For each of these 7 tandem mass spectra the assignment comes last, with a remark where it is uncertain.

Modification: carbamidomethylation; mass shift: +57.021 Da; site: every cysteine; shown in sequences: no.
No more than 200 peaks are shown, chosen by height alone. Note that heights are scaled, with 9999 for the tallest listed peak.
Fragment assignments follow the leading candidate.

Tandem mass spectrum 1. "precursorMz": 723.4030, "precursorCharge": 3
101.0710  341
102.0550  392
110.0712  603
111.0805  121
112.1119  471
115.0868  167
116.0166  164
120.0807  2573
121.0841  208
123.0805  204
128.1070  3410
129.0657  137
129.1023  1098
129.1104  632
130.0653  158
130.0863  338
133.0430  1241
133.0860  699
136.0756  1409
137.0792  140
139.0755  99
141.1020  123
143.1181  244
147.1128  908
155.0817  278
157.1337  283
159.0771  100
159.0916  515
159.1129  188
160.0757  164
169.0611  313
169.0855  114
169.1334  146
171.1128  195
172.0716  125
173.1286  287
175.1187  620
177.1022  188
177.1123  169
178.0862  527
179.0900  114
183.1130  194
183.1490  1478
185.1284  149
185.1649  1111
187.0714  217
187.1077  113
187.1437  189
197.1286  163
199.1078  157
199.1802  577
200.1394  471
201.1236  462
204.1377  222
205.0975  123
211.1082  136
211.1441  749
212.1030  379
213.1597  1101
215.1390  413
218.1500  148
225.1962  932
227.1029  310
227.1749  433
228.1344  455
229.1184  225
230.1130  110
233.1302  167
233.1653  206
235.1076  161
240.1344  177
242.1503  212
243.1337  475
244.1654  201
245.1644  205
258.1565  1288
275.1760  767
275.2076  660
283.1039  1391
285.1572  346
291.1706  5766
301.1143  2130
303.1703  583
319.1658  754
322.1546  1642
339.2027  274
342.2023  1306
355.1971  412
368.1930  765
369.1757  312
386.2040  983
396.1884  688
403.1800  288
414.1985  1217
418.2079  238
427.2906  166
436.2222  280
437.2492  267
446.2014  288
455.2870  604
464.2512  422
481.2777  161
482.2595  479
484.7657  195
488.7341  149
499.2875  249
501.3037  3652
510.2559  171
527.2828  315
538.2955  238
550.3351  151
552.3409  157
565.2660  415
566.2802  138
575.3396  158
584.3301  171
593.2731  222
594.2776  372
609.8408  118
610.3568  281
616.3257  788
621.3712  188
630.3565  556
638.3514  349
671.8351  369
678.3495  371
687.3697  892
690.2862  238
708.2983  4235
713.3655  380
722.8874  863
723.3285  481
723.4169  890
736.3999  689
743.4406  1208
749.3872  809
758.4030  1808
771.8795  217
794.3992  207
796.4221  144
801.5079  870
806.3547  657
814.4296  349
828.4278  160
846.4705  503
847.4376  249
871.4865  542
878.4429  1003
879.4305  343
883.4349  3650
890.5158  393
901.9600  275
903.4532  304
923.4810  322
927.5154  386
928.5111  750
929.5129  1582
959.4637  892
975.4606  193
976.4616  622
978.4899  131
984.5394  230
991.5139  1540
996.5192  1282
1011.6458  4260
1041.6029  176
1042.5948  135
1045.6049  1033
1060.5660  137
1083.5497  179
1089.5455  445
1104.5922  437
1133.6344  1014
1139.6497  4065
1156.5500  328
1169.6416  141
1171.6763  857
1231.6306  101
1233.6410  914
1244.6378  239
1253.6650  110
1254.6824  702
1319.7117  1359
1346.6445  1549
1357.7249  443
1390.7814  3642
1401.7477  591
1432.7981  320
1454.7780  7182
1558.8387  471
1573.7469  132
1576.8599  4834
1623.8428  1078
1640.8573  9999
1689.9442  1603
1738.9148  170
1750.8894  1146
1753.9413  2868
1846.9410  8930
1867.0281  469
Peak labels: y1 (147.1128), y5 (575.3396), y7 (801.5079), y9 (1011.6458), y10 (1171.6763), b2 (187.1077), b4 (437.2492), b5 (550.3351), b6 (621.3712), b7 (736.3999), b8 (883.4349), b9 (996.5192), b10 (1156.5500), y1-H2O (129.1023), y1-NH3 (130.0863), a2 (159.1129), H immonium (110.0712), C(cam) immonium (133.0430)
Suggested sequence: VSHILADM(ox)ICPILLDTVIK selected as M+1
Chance of being right: 0.40
Alternatives: another sequence or form [0.60]

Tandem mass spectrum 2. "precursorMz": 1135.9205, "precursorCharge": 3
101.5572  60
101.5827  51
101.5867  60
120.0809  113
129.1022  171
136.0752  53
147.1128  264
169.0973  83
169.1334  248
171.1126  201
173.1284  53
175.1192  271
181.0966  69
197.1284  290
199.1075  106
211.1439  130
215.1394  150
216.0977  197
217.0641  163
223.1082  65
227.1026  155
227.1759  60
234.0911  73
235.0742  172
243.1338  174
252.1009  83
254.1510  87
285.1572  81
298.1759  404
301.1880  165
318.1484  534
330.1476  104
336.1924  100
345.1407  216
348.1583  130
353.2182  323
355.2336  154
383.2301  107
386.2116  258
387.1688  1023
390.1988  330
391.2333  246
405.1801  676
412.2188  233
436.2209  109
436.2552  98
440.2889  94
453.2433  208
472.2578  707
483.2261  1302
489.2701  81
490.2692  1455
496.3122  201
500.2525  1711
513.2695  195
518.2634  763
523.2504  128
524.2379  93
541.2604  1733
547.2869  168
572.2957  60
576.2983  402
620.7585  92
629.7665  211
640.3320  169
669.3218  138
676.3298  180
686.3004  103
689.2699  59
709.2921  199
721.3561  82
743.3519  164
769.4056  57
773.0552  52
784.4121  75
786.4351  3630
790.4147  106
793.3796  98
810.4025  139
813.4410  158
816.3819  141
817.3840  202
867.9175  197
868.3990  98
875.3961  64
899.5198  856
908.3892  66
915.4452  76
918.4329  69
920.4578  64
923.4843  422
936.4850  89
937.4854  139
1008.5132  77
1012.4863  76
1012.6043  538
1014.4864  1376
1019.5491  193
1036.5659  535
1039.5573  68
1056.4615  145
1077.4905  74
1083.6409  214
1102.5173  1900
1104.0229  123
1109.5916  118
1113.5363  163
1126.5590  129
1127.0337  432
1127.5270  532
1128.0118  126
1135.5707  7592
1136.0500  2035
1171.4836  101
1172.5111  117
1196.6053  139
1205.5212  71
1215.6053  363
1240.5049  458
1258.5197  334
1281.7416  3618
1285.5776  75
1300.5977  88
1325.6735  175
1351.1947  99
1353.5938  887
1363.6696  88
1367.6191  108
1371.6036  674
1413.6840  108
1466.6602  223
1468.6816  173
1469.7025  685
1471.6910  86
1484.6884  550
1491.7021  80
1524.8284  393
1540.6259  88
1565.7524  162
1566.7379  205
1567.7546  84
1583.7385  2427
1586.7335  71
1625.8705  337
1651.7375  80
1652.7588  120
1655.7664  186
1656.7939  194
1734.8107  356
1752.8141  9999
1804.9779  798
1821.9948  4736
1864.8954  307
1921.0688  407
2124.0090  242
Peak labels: b2 (171.1126), b3 (285.1572), b5 (453.2433), b7 (669.3218), b11 (1056.4615), b12 (1171.4836), b13 (1258.5197), b14 (1371.6036), y2-H2O (211.1439), y5-H2O (496.3122), y10-H2O (1036.5659), b5-NH3 (436.2209), b6-NH3 (523.2504), b13-H2O (1240.5049), b14-H2O (1353.5938)
Suggested sequence: LGNPASEDTGNDSLSEKMVPLVPVTNEPTALLP
Chance of being right: 0.60
Alternatives: another sequence or form [0.40]

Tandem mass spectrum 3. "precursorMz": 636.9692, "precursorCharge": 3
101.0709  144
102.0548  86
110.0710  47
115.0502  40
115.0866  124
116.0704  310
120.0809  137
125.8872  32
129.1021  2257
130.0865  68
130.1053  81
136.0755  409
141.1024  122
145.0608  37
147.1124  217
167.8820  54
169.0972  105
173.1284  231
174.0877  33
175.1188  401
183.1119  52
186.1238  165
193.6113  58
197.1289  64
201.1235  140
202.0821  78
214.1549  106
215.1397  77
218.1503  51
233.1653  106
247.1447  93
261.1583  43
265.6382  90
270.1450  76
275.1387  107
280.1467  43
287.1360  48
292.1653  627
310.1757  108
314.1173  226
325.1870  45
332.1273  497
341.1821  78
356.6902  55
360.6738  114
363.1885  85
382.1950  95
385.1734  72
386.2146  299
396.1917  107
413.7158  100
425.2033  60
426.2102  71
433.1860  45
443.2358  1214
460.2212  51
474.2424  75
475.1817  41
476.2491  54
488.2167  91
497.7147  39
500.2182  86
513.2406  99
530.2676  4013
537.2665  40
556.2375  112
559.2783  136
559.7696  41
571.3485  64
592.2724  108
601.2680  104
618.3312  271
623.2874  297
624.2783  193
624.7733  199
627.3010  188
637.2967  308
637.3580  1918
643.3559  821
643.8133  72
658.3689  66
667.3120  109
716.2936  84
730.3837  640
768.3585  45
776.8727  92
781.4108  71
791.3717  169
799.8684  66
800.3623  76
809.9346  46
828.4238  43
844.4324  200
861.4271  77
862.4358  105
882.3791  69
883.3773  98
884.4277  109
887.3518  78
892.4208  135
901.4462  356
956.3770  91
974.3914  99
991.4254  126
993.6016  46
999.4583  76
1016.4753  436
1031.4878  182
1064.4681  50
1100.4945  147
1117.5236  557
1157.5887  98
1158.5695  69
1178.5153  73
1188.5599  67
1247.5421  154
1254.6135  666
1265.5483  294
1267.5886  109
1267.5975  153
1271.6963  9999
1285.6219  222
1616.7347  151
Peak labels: y1 (175.1188), y3 (386.2146), y3++ (193.6113), y4 (443.2358), y5 (530.2676), y5++ (265.6382), y6 (643.3559), y7 (730.3837), y8 (844.4324), y9 (901.4462), y10 (1016.4753), y11 (1117.5236), y12 (1188.5599), y13 (1285.6219), y16 (1616.7347), b2 (292.1653), b4 (476.2491), b5 (623.2874), b6++ (360.6738), b7 (791.3717), b7++ (396.1917), b8 (892.4208), b10 (1064.4681), b11 (1178.5153), b12 (1265.5483), y4-NH3 (426.2102), y5-NH3 (513.2406), y7-H2O++ (356.6902), y8-H2O++ (413.7158), y9-NH3 (884.4277), y10-NH3 (999.4583), y11-NH3 (1100.4945), y13-H2O (1267.5975), y16-H2O++ (799.8684), y16-NH3++ (800.3623), b2-NH3 (275.1387), b8-CH4SO (828.4238), b12-H2O (1247.5421), internal PA-CO (141.1024), internal SG (145.0608), internal PA (169.0972), internal SL-CO (173.1284), internal NS-CO (174.0877), internal SL-H2O (183.1119), internal SL (201.1235), internal NS (202.0821), internal PAT (270.1450), internal PSM(ox)-H2O (314.1173), internal PSM(ox) (332.1273), internal PATN(deam) (385.1734), internal KPSM(ox) (460.2212), internal PSM(ox)PA (500.2182), internal PATN(deam)GN (556.2375), internal PSM(ox)PAT (601.2680), Y immonium (136.0755)
Suggested sequence: YKPSM(ox)PATN(deam)GNSLSGPNR selected as M+1
Chance of being right: 0.90
Alternatives: none in contention
Theoretical neutral mass: 1906.8843 Da; Protein match: Zinc finger CCCH domain-containing protein 17-like (LOC104239017, A0A1U7XY26)

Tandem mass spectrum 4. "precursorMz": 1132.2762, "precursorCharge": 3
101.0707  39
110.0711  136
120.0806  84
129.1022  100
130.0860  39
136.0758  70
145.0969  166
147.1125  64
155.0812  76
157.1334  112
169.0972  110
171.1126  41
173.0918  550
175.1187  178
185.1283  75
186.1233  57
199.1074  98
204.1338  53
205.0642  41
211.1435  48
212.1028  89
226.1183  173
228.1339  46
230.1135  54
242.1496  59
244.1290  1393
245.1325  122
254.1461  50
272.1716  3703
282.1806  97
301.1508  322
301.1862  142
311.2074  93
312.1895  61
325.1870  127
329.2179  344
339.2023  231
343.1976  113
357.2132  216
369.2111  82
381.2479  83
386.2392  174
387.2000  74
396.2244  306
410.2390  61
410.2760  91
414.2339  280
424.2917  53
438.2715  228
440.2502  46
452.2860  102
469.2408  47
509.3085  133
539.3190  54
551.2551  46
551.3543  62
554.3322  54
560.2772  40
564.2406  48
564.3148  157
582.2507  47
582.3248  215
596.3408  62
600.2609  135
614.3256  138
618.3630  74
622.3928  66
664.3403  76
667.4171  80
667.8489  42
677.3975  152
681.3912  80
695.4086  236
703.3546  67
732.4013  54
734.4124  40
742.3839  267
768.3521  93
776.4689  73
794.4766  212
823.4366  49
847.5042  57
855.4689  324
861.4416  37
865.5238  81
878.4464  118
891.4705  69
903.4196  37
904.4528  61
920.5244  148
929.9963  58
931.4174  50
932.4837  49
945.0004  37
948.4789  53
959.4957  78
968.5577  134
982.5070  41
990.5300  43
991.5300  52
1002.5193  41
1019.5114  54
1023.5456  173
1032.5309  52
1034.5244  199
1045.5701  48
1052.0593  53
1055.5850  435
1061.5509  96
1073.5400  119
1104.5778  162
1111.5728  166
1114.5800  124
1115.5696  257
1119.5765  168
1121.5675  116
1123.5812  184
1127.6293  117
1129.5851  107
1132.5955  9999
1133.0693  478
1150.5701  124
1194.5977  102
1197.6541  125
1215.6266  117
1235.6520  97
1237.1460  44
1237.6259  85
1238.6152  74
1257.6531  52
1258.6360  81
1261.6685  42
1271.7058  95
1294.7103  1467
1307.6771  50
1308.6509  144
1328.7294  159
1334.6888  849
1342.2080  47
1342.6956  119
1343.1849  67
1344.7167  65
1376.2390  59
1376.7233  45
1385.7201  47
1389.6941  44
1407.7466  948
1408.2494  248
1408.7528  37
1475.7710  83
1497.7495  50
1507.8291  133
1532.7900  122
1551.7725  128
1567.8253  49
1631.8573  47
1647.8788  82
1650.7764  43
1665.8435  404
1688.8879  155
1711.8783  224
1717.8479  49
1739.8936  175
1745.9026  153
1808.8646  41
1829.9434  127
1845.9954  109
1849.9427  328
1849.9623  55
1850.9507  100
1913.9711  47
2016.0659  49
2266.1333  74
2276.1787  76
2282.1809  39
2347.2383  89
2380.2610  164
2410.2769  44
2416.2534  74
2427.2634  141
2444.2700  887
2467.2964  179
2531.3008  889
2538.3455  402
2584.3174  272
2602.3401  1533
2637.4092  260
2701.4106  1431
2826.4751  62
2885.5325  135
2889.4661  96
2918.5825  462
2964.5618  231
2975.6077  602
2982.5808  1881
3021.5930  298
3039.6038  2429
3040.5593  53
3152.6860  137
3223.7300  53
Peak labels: y1 (175.1187), y2 (272.1716), y3 (387.2000), y5 (614.3256), y6 (742.3839), y7 (855.4689), y8 (968.5577), y9 (1055.5850), y11 (1197.6541), y12 (1294.7103), y14 (1507.8291), b2 (173.0918), b3 (244.1290), b4 (357.2132), b5 (414.2339), b7 (582.3248), b8 (695.4086), b9 (794.4766), b26 (2427.2634), y21-NH3++ (1129.5851), y25-NH3 (2584.3174), y26-NH3++ (1342.2080), y29-NH3 (2964.5618), y30-NH3 (3021.5930), y31-NH3++ (1567.8253), b2-H2O (155.0812), b3-H2O (226.1183), b4-H2O (339.2023), b5-H2O (396.2244), b7-H2O (564.3148), b8-H2O (677.3975), b9-H2O (776.4689), b10-H2O (847.5042), b27-H2O++ (1261.6685), a2 (145.0969), a4 (329.2179), a5 (386.2392), a7 (554.3322), a8 (667.4171), internal AAS-H2O (212.1028), internal AAS (230.1135), internal AIG (242.1496), internal PAL (282.1806), internal AASL (343.1976), internal PALV (381.2479), internal PAASL (440.2502), internal PALVA (452.2860), internal PALVAS (539.3190), Q immonium (101.0707), H immonium (110.0711), b3 13C (245.1325)
Suggested sequence: TAAIGPALVASPATHLN(deam)IGMVNPAASLLQNLDPR
Chance of being right: 0.85
Alternatives: another sequence or form [0.15]
Theoretical neutral mass: 3393.8079 Da

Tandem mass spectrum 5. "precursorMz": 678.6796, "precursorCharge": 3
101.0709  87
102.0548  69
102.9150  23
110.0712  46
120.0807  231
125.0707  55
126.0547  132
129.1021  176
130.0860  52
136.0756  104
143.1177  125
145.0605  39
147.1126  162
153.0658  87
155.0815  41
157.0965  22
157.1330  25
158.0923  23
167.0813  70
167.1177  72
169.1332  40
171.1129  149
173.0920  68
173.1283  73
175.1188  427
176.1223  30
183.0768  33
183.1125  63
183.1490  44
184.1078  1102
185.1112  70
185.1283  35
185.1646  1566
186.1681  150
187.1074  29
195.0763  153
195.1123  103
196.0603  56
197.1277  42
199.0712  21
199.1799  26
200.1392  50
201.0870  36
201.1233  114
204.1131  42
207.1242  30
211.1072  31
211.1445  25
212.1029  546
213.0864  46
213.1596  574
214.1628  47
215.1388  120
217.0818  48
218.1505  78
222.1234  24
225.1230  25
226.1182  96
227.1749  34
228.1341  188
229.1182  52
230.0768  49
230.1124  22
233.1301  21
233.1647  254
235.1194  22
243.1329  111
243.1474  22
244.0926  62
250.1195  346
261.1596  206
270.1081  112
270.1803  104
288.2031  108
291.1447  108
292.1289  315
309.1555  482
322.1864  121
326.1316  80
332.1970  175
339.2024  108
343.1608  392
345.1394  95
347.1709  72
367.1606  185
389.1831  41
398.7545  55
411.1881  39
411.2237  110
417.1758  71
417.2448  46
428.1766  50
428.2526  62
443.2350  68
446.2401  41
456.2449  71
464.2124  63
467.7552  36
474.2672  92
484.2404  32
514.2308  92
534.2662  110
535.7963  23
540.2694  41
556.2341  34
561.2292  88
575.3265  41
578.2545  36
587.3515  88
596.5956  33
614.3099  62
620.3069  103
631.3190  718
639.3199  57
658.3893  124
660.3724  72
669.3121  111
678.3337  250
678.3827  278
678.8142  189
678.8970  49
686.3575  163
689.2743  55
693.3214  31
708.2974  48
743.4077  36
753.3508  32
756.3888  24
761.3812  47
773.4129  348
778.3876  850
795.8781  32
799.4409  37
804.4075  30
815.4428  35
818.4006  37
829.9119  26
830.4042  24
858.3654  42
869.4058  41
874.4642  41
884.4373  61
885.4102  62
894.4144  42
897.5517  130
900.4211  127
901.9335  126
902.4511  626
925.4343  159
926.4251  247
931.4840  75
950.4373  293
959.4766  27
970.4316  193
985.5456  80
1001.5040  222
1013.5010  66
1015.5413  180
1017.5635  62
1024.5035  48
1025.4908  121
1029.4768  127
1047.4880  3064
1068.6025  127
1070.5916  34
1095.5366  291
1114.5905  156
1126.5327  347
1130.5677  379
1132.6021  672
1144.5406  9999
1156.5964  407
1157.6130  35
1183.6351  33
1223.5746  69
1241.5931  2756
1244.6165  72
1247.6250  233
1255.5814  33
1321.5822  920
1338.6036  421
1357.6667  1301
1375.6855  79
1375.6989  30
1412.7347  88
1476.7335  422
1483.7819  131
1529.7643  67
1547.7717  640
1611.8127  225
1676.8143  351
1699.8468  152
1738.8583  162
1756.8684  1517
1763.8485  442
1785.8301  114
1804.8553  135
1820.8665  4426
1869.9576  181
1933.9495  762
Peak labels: y1 (175.1188), y2 (288.2031), y3 (417.2448), y5 (693.3214), y7++ (467.7552), y9 (1132.6021), y10 (1247.6250), y11 (1375.6855), y12 (1476.7335), y13 (1547.7717), y14 (1676.8143), y15 (1763.8485), y16 (1820.8665), y17 (1933.9495), b2 (213.1596), b3 (270.1803), b12++ (614.3099), y1-NH3 (158.0923), y9-CH4SO (1068.6025), y9-H2O (1114.5905), y10-CH4SO (1183.6351), y11-H2O (1357.6667), y12-CH4SO (1412.7347), y13-CH4SO (1483.7819), y13-H2O (1529.7643), y14-H2O++ (829.9119), y15-CH4SO (1699.8468), y16-CH4SO (1756.8684), y16-H2O++ (901.9335), y17-CH4SO (1869.9576), b4-H2O (339.2024), a2 (185.1646), internal TQD (345.1394), Q immonium (101.0709), E immonium (102.0548), y1 13C (176.1223), a2 13C (186.1681), b2 13C (214.1628)
Suggested sequence: VLGSEATQDPTKLEM(ox)EIR selected as M+1
Chance of being right: 0.98
Alternatives: none in contention
Theoretical neutral mass: 2032.0147 Da

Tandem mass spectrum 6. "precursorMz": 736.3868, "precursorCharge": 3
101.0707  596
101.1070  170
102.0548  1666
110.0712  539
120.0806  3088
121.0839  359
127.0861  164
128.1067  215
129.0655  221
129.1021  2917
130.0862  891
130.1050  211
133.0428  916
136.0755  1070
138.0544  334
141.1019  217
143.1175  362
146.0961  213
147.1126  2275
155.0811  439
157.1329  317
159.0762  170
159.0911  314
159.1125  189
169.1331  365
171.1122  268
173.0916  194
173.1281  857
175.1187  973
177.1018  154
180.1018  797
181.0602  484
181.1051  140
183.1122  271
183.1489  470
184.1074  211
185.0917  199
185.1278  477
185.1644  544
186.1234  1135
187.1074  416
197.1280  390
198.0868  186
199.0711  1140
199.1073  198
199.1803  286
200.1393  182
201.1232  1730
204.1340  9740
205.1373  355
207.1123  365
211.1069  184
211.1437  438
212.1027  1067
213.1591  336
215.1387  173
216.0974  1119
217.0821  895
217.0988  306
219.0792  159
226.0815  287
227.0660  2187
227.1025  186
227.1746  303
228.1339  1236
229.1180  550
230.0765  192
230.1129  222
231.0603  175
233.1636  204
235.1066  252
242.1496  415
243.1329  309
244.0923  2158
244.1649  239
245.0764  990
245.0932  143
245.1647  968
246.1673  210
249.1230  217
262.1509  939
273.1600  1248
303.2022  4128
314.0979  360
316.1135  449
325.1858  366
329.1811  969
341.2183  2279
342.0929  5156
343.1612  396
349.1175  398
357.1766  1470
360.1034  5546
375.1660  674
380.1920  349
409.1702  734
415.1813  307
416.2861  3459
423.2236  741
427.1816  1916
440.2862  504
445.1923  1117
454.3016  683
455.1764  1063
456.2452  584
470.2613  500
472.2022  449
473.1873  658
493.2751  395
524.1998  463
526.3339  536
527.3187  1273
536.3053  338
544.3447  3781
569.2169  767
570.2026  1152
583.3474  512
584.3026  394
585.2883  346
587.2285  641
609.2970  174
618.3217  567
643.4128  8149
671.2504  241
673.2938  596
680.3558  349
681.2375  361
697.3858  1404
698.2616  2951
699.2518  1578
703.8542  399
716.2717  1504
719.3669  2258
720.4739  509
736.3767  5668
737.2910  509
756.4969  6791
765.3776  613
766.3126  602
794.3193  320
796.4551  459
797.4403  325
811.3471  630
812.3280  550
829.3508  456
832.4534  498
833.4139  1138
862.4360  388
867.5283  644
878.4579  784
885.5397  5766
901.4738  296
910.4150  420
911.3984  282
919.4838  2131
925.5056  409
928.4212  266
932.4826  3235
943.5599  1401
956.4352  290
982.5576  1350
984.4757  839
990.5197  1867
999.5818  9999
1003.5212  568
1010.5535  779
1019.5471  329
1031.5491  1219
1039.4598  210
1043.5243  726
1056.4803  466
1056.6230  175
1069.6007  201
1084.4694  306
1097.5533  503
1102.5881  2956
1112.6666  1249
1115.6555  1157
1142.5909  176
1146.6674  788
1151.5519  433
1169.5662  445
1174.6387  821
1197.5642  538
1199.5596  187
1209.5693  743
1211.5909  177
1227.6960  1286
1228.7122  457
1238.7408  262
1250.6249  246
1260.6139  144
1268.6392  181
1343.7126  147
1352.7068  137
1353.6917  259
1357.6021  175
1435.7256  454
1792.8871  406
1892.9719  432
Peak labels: y1 (175.1187), b2 (243.1329), b3 (380.1920), b4 (493.2751), b6 (719.3669), b7 (833.4139), b8 (932.4826), b9 (1031.5491), b10 (1102.5881), a2 (215.1387), Q immonium (101.0707), E immonium (102.0548), H immonium (110.0712)
Suggested sequence: LEHLPENVVAIASLTQSDNR selected as M+1
Chance of being right: 0.30
Alternatives: another sequence or form [0.70]

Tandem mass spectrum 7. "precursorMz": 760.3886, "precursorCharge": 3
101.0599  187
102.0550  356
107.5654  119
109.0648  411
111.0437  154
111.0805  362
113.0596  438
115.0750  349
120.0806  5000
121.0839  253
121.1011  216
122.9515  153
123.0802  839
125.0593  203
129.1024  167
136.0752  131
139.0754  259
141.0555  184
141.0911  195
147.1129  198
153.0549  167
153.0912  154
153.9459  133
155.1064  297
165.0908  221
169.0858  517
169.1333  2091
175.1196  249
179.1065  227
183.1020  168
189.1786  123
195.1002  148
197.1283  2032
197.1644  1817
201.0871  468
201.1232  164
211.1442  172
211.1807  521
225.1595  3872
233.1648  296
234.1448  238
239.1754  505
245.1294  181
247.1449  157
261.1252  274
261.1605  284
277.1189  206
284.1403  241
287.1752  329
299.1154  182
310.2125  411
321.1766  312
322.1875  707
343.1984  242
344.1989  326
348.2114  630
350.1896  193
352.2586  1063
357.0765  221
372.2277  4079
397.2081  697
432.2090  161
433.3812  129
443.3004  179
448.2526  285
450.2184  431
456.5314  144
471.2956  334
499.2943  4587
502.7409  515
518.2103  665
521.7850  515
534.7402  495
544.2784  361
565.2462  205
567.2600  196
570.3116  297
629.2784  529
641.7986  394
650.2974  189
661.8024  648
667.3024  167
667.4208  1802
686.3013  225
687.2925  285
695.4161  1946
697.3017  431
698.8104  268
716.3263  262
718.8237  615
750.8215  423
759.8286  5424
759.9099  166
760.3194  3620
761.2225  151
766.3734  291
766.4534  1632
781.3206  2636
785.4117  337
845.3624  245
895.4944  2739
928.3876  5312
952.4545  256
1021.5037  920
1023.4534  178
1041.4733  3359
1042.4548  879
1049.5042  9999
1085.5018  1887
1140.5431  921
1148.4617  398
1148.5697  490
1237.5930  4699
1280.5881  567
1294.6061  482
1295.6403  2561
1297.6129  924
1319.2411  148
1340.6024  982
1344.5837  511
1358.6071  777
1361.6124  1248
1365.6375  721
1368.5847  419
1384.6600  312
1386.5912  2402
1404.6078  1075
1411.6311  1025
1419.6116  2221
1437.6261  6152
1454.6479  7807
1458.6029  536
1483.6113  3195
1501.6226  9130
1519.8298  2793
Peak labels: y1 (147.1129), y2 (234.1448), y3 (321.1766), y4 (450.2184), y5 (565.2462), y7 (781.3206), y8 (928.3876), y9 (1041.4733), y10 (1140.5431), y11 (1237.5930), y12 (1384.6600), b2 (239.1754), b3 (352.2586), b4 (499.2943), b6 (695.4161), b7 (766.4534), b8 (895.4944), y1-H2O (129.1024), y2-NH3++ (109.0648), y4-H2O (432.2090), y9-H2O (1023.4534), a2 (211.1807), a6 (667.4208), internal PVI (310.2125), internal FPV (344.1989), internal PVAE (397.2081), internal PVAEF (544.2784), E immonium (102.0550), F immonium (120.0806), F immonium 13C (121.0839)
Suggested sequence: (+26)-VLLM(ox)PVAEFPVIFSEDESSK
Chance of being right: 0.90
Alternatives: none in contention
Theoretical neutral mass: 2278.1443 Da

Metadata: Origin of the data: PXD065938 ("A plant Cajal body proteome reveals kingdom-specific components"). The biological material was derived from Nicotiana benthamiana. The study isolates plant Cajal bodies from Nicotiana benthamiana leaves by fluorescence-activated nuclei and particle sorting of coilin-GFP-labelled particles and profiles them by label-free proteomics against nuclear input and negative-control samples. TurboID proximity labelling with Cajal body proteins as baits, against free TurboID, complements the isolated proteome. The deposited runs are search-engine peak list partitions, each pooling spectra from all samples of one experiment. Proteins were subjected to digestion with trypsin. These are deconvoluted peaks, so an ion of higher charge, the precursor included, can appear at its 1+ m/z.